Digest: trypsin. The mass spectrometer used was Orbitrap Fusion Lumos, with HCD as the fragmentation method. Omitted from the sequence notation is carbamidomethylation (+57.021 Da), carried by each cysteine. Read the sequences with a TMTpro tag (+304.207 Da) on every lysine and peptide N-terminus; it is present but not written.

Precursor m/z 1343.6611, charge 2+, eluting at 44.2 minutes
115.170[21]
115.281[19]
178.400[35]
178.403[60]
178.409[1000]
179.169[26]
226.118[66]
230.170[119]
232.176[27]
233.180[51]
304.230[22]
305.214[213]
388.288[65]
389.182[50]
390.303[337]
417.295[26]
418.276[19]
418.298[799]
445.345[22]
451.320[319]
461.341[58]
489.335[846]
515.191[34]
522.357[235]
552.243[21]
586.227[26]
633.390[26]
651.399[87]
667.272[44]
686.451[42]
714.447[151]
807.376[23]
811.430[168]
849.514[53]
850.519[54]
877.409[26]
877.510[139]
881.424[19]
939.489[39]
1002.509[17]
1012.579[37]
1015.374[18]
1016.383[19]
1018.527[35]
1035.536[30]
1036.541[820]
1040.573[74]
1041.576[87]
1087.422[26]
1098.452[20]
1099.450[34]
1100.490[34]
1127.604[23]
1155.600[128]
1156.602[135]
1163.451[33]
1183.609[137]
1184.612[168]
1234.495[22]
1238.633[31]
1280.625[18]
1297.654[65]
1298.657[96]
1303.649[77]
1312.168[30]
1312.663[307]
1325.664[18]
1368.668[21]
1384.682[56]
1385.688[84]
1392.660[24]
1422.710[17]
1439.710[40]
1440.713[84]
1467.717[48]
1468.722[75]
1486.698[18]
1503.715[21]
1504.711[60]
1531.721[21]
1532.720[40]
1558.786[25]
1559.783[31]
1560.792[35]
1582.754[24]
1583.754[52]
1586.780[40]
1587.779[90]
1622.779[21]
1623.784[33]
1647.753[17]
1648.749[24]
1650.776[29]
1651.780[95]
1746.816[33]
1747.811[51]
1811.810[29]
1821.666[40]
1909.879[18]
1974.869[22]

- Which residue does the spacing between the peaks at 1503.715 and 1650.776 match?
  The observed gap, 147.061, agrees with the residue mass of phenylalanine (F), 147.068.

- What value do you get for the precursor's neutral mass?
  M = (m/z − 1.00728) × 2 = 2685.308 Da.

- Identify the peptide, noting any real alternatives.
  IAPQYYDM[+15.9949]SNFPQCEAK
Est. probability: 99%
Other contenders: none in contention

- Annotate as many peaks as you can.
  489.34 = b_2; 1036.54 = y_6; 418.30 = b_1; 390.30 = a_1; 451.32 = y_1; 522.36 = y_2; 305.21 = intact tag; 811.43 = y_4; 1184.61 = y_7 M+1; 714.45 = b_4; 877.51 = b_5; 1183.61 = y_7; 1156.60 = b_7 M+1; 1155.60 = b_7; 1298.66 = y_8 M+1; 651.40 = y_3; 1041.58 = b_6 M+1; 1385.69 = y_9 M+1; 1468.72 = y_10-CH4SO M+1; 1040.57 = b_6; 226.12 = internal PQ; 1297.65 = y_8; 461.34 = a_2; 1384.68 = y_9; 850.52 = a_5 M+1; 849.51 = a_5; 389.18 = internal PQY; 1467.72 = y_10-CH4SO; 667.27 = internal PQYYD; 686.45 = a_4; 1586.78 = b_11-CH4SO; 1439.71 = b_10-CH4SO; 939.49 = y_5; 1012.58 = a_6; 1018.53 = y_6-H2O; 515.19 = internal PQCE; 1623.78 = a_11 M+1; 1238.63 = b_8-CH4SO; 1650.78 = b_11; 633.39 = y_3-H2O; 586.23 = internal PQCEA; 1582.75 = y_11-CH4SO; 1127.60 = a_7; 1503.72 = b_10; 1622.78 = a_11; 552.24 = internal PQYY; 1531.72 = y_10; 1325.66 = b_9-CH4SO; 1280.63 = y_8-NH3